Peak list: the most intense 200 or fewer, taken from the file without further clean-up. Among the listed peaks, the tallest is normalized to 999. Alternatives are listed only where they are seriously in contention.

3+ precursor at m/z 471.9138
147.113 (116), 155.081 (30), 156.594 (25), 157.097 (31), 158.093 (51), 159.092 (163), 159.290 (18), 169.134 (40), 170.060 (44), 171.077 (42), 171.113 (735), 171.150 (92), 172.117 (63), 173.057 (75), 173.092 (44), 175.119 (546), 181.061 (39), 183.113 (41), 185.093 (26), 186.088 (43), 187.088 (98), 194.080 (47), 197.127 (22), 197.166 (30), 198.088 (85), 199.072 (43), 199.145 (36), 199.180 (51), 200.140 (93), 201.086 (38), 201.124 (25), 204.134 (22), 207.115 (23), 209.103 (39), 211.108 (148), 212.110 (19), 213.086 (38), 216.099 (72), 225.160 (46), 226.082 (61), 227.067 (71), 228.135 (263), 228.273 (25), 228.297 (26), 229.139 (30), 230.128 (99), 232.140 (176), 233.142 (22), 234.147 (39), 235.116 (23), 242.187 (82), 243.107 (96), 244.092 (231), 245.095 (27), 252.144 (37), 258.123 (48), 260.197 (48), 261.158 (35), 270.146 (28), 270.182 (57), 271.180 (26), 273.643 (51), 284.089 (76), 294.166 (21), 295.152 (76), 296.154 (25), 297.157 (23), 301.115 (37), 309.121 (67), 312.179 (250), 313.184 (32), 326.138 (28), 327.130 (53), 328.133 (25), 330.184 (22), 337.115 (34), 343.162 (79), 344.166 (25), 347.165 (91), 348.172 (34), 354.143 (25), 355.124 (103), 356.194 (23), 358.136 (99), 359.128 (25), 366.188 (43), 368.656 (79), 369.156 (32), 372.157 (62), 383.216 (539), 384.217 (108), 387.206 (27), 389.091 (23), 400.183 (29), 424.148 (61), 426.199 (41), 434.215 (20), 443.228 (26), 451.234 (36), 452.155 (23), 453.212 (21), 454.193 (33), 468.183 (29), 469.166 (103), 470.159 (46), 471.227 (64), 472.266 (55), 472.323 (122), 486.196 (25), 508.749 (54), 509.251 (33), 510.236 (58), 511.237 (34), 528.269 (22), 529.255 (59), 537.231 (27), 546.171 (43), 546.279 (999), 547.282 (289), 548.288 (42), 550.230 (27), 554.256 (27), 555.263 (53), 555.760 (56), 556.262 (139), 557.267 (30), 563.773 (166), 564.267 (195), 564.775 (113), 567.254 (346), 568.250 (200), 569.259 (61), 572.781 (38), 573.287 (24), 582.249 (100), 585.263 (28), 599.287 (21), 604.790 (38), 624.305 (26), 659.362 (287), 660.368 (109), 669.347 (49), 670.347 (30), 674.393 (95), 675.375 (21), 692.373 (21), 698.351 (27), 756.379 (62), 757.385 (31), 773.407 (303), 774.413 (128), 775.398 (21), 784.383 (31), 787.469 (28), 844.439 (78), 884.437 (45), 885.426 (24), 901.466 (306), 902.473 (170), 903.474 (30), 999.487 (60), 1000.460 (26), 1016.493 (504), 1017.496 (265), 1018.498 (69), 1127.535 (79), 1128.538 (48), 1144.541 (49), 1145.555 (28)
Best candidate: AVVQDGANIYAHR (prob. 0.99)
Modifications: none; Monoisotopic mass: 1412.7161 Da; Share of listed intensity explained: 61%; Cleavages seen: 11 of 12; Observed mass: 1412.720 Da
Peak annotations:
y2²⁺	156.59
y1-NH3	158.09
b2	171.11
VV-CO internal	171.15
b2 isotope	172.12
DG internal	173.06
y1	175.12
AN internal	186.09
VV internal	199.15
VQ-CO internal	200.14
AH internal	209.10
QD-CO internal	216.10
VQ internal	228.14
VQ internal isotope	229.14
a3	242.19
GAN internal	243.11
QD internal	244.09
QD internal isotope	245.10
b3	270.18
y4²⁺	273.64
y2-H2O	294.17
y2-NH3	295.15
y2-NH3 isotope	296.15
QDG internal	301.12
y2	312.18
y2 isotope	313.18
y5²⁺	330.18
VQD internal	343.16
VQD internal isotope	344.17
GANI internal	356.19
DGAN internal	358.14
y3-NH3	366.19
y3	383.22
y3 isotope	384.22
y6²⁺	387.21
VQDG internal	400.18
y8²⁺	451.23
y9²⁺	508.75
y9²⁺ isotope	509.25
y4-H2O	528.27
y4-NH3	529.26
y4	546.28
y4 isotope	547.28
y4 2nd isotope	548.29
y10-H2O²⁺	563.77
y10-NH3²⁺	564.27
y10²⁺	572.78
y10²⁺ isotope	573.29
b7-NH3	624.31
y5	659.36
y5 isotope	660.37
y6-NH3	756.38
y6-NH3 isotope	757.39
y6	773.41
y6 isotope	774.41
y7	844.44
y8-NH3	884.44
y8	901.47
y8 isotope	902.47
y8 2nd isotope	903.47
y9	1016.49
y9 isotope	1017.50
y9 2nd isotope	1018.50
y10-NH3	1127.54
y10-NH3 isotope	1128.54
y10	1144.54

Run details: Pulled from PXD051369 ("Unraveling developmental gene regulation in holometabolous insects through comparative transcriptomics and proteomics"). The sample derives from Bombyx mori. Experimental condition: material: whole animal; time: egg, freshly laid (white); stage: egg. Enzyme used for proteolysis: trypsin. Mass spectrometer Orbitrap Exploris 480, fragmentation HCD.